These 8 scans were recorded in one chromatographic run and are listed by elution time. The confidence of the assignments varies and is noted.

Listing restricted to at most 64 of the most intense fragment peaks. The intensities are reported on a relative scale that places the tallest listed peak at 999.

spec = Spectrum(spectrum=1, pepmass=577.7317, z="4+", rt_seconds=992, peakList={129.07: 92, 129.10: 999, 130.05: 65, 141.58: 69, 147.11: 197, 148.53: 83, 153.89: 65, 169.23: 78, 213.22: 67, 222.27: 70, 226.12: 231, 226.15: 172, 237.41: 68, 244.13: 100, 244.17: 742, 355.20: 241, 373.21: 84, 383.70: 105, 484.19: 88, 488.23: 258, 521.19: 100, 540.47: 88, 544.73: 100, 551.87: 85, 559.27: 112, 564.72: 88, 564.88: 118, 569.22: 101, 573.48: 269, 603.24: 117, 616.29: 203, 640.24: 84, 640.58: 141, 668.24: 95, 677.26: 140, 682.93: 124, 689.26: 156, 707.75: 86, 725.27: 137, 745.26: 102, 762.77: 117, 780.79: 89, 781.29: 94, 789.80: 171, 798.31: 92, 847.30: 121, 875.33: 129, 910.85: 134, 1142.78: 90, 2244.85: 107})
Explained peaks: 129.07 [int(GA)], 129.10 [y1-H2O], 147.11 [y1], 226.12 [b2-H2O], 226.15 [y2-H2O], 244.13 [b2], 244.17 [y2], 355.20 [y3-H2O], 373.21 [y3], 383.70 [b6(2+)], 488.23 [y4], 559.27 [y5], 564.88 [b13(3+)], 573.48 [precursor-NH3(4+)], 603.24 [y15(3+)], 616.29 [y6], 725.27 [b11(2+)], 762.77 [y13-H2O(2+)], 780.79 [b12-H2O(2+)], 781.29 [b12-NH3(2+)], 789.80 [b12(2+)], 875.33 [b14(2+)], 910.85 [b15(2+)]
Hits:
1) DKEQHKEEEEEENGADEPK with a calcium ion in place of two protons (+37.947 Da); the site is not settled, probability 90%

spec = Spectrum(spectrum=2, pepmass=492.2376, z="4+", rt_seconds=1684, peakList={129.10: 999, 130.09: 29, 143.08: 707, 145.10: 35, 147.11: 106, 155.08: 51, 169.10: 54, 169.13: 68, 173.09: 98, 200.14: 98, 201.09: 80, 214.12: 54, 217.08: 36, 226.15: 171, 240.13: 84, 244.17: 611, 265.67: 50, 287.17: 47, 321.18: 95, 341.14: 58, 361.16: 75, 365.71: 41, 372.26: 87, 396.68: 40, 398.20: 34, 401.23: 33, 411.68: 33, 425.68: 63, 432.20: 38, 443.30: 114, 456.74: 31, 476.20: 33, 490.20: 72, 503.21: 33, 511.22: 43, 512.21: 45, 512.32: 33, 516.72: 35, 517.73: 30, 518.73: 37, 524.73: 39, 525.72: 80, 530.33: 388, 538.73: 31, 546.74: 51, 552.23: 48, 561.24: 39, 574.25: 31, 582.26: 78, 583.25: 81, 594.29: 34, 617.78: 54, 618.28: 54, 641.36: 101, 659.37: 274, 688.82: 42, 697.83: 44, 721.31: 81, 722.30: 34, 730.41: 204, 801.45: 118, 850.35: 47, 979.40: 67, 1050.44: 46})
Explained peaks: 129.10 [y1-H2O], 130.09 [y1-NH3], 143.08 [b2], 145.10 [int(AT-CO)], 147.11 [y1], 155.08 [int(AT-H2O)], 173.09 [int(AT)], 200.14 [int(AK)], 201.09 [int(EA)], 214.12 [b3], 217.08 [int(ES)], 226.15 [y2-H2O], 244.17 [y2], 265.67 [y5(2+)], 287.17 [int(SAK)], 321.18 [y6-H2O(2+)], 365.71 [y7(2+)], 372.26 [y3], 401.23 [y8(2+)], 443.30 [y4], 456.74 [y9-H2O(2+)], 512.32 [y5-H2O], 518.73 [b10(2+)], 530.33 [y5], 574.25 [b11-H2O(2+)], 583.25 [b11(2+)], 641.36 [y6-H2O], 659.37 [y6], 688.82 [y13-H2O(2+)], 697.83 [y13(2+)], 730.41 [y7], 801.45 [y8]
Hits:
1) AAATEKPVDEEAAESAKPK and an aluminium ion in place of three protons (+23.958 Da), position not fixed by the fragments, probability 90%

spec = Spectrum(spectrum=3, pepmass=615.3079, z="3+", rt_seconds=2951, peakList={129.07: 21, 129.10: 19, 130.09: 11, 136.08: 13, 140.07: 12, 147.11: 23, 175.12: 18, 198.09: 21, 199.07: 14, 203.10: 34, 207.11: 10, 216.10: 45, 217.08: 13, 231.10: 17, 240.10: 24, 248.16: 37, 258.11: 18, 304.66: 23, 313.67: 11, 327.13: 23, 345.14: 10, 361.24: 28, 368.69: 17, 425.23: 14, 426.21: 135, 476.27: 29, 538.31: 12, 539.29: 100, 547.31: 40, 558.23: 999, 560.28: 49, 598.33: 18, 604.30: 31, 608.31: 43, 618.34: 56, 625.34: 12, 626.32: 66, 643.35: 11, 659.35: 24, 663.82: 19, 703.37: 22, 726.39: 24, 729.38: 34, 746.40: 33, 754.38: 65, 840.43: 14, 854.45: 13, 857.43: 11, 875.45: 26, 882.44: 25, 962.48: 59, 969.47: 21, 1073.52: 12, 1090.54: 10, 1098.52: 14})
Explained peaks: 129.10 [y1-H2O], 130.09 [y1-NH3], 147.11 [y1], 248.16 [y2], 258.11 [int(AAD)], 304.66 [b6-H2O(2+)], 313.67 [b6(2+)], 327.13 [int(QSE-H2O)], 345.14 [int(QSE)], 361.24 [y3], 368.69 [b7-H2O(2+)], 426.21 [b4], 476.27 [y4], 539.29 [b5], 547.31 [y5], 598.33 [a6], 608.31 [b6-H2O], 618.34 [y6], 626.32 [b6], 726.39 [a7], 729.38 [y7-NH3], 746.40 [y7], 754.38 [b7], 854.45 [a8], 857.43 [y8-H2O], 875.45 [y8], 882.44 [b8], 962.48 [y9], 969.47 [b9], 1073.52 [y10-NH3], 1090.54 [y10], 1098.52 [b10]
Hits:
1) RGPN(+0.98)ISQQSEQAADLTK, probability 95%
Modified residues: deamidation on N4

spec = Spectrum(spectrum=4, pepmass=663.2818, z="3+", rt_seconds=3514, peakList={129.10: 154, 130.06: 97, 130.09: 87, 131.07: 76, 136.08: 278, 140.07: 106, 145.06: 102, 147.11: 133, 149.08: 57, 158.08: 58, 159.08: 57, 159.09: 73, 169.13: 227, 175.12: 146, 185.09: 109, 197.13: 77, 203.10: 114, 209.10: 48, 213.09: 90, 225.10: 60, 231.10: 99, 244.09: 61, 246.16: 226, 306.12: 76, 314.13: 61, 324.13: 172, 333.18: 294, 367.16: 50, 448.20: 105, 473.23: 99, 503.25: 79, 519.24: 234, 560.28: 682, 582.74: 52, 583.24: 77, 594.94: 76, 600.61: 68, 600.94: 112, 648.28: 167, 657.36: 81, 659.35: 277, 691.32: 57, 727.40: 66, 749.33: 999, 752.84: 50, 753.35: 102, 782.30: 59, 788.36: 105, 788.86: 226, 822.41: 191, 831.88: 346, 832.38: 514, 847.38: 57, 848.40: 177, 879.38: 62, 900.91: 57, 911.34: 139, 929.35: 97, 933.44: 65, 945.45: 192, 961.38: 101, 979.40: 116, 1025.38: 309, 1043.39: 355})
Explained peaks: 129.10 [y1-H2O], 130.09 [y1-NH3], 147.11 [y1], 203.10 [a2], 213.09 [b2-H2O], 231.10 [b2], 244.09 [int(ADG)], 314.13 [b3-H2O], 333.18 [y3], 448.20 [y4], 473.23 [y9(2+)], 519.24 [y5], 648.28 [y6], 749.33 [y7], 782.30 [b7-H2O], 847.38 [y16-CH4SO(2+)], 848.40 [y8], 879.38 [y16(2+)], 911.34 [b8-H2O], 929.35 [b8], 945.45 [y9], 979.40 [b9-CH4SO], 1025.38 [b9-H2O], 1043.39 [b9]
Hits:
1) ETTAM(+15.99)EVENPVTEADGEK with a sodium ion in place of a proton (+21.982 Da); the site is not settled, probability 90%
Species: Marchantia polymorpha

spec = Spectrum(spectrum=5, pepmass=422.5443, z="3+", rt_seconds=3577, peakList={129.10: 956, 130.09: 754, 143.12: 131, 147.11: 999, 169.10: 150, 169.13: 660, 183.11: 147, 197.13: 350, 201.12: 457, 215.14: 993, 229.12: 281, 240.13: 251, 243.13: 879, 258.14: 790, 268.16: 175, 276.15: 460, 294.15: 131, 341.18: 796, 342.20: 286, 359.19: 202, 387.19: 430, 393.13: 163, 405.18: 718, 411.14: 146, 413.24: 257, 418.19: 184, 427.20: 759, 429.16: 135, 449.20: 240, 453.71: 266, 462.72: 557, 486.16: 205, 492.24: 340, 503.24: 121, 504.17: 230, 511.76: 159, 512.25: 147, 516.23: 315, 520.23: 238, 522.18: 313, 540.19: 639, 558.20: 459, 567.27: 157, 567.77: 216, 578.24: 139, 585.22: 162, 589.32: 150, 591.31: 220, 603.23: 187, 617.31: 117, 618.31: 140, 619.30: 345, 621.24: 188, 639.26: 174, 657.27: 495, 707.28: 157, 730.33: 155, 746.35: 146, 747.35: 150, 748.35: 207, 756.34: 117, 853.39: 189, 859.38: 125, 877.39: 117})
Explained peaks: 129.10 [y1-H2O], 130.09 [y1-NH3], 147.11 [y1], 169.10 [int(AP)], 169.13 [int(PV-CO)], 197.13 [int(PV)], 201.12 [int(EV-CO)], 215.14 [a2], 229.12 [int(EV)], 243.13 [b2], 258.14 [y2-H2O], 268.16 [int(VAP)], 276.15 [y2], 342.20 [b3], 411.14 [y3-H2O], 413.24 [b4], 418.19 [y7-H2O(2+)], 427.20 [y7(2+)], 429.16 [y3], 453.71 [y8-H2O(2+)], 462.72 [y8(2+)], 503.24 [y9-H2O(2+)], 512.25 [y9(2+)], 540.19 [y4-H2O], 558.20 [y4], 567.77 [y10-H2O(2+)], 578.24 [int(PVVEE(+23.96))], 639.26 [y5-H2O], 657.27 [y5], 707.28 [int(PVVEE(+23.96)E)], 756.34 [y6], 853.39 [y7]
Hits:
1) LEVAPVVEEEK + an aluminium ion in place of three protons (+23.958 Da) (site open), probability 90%
Species: Marchantia polymorpha

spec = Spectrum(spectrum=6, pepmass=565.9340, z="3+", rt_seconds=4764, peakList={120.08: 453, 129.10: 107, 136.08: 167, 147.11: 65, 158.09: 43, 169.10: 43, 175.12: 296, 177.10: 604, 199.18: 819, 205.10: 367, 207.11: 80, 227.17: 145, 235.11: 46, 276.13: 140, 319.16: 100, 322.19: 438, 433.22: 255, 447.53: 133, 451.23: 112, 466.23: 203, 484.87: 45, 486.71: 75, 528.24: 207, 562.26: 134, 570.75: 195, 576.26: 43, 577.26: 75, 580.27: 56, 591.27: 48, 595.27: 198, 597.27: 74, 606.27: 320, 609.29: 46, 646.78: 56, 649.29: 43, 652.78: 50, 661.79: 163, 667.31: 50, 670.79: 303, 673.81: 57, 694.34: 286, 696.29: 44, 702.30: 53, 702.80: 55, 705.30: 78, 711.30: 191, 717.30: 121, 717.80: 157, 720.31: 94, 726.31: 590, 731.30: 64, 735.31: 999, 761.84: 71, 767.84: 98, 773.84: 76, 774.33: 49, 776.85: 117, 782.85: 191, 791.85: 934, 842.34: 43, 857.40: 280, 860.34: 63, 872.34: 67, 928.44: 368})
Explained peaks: no assignments
Hits: no confident match

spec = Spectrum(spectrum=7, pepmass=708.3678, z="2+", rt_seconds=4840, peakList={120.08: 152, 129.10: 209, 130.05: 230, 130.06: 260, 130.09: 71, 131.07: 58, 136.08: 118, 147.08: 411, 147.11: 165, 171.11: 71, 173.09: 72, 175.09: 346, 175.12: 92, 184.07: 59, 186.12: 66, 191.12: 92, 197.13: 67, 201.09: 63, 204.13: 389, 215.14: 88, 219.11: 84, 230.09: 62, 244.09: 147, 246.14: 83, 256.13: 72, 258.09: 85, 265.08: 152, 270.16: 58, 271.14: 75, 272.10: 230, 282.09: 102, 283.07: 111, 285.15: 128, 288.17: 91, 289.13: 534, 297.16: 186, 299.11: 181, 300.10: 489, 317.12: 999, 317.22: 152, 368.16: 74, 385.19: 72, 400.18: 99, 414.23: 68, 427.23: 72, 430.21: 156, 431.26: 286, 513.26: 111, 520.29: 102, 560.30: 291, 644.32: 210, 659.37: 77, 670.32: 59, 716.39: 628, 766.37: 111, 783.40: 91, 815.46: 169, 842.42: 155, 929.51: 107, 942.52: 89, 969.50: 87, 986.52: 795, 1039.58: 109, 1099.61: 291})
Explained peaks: 129.10 [y1-H2O], 130.09 [y1-NH3], 147.11 [y1], 171.11 [int(IG)], 186.12 [y2-H2O], 204.13 [y2], 244.09 [int(EN)], 271.14 [int(GNV)], 285.15 [int(IGN)], 289.13 [a2], 299.11 [b2-H2O], 300.10 [b2-NH3], 317.12 [b2], 317.22 [y3], 400.18 [int(GVEN)], 414.23 [y4-NH3], 430.21 [b3], 431.26 [y4], 560.30 [y5], 659.37 [y6], 716.39 [y7], 815.46 [y8], 929.51 [y9], 969.50 [y10-NH3], 986.52 [y10], 1099.61 [y11]
Hits:
1) NW(+15.99)IGNVGVENIGK, probability 75%

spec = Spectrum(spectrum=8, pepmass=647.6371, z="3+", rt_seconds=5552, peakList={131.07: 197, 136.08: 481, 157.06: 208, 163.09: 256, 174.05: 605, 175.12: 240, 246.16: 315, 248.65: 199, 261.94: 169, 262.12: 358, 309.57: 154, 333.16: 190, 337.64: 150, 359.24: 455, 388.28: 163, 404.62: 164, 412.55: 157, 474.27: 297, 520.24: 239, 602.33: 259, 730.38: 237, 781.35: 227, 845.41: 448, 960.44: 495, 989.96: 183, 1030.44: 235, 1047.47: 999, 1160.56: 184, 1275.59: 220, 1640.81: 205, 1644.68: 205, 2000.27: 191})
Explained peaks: 136.08 [Y immonium], 163.09 [a1], 175.12 [y1], 246.16 [y2], 262.12 [b2], 333.16 [b3], 359.24 [y3], 474.27 [y4], 602.33 [y5], 730.38 [y6], 781.35 [b7], 845.41 [y7], 960.44 [y8], 1030.44 [y9-NH3], 1047.47 [y9], 1160.56 [y10], 1275.59 [y11]
Hits:
1) W(+3.99)AALGYDISDDQQDIAR, probability 90%
Modified residues: oxidation to kynurenine on W1

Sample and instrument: The sample was prepared from Marchantia polymorpha. Cleavage enzyme: trypsin. How were the spectra acquired? On Orbitrap Exploris 480, using HCD.